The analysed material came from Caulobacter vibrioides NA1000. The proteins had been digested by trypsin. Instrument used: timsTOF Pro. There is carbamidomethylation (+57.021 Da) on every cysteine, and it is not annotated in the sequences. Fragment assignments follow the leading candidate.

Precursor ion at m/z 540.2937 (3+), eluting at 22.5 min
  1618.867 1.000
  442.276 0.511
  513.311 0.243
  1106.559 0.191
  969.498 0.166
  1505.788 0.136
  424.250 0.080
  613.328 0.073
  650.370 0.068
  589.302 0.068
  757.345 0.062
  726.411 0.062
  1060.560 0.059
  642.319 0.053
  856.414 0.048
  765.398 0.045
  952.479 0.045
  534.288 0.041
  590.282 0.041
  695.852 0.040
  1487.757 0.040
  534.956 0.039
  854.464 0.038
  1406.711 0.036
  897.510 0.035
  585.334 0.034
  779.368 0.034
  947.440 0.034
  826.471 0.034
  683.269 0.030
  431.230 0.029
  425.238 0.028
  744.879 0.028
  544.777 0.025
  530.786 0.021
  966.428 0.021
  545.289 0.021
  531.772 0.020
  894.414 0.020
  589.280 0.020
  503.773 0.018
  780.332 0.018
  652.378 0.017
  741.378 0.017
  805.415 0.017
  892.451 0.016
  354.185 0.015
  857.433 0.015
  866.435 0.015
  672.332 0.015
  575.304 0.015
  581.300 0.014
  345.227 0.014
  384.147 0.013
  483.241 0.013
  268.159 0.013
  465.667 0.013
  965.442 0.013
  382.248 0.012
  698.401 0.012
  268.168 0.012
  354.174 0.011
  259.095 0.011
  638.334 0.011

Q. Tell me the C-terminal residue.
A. Arginine [R].

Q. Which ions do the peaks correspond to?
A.
m/z 1618.867: p
m/z 442.276: y4
m/z 513.311: y5
m/z 1106.559: b9
m/z 969.498: b8
m/z 1505.788: y13
m/z 613.328: b5
m/z 650.370: y6
m/z 589.302: b10(2+)
m/z 726.411: b6
m/z 765.398: y7
m/z 952.479: b8-NH3
m/z 534.288: p-H2O(3+)
m/z 1487.757: y13-H2O
m/z 854.464: b7
m/z 1406.711: y12
m/z 585.334: a5
m/z 826.471: a7
m/z 431.230: y11(3+)
m/z 744.879: y13-NH3(2+)
m/z 544.777: b9-H2O(2+)
m/z 503.773: y9(2+)
m/z 345.227: y3

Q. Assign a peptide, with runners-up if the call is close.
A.
1) IVDRELQDHAPAVR [confident, 99%]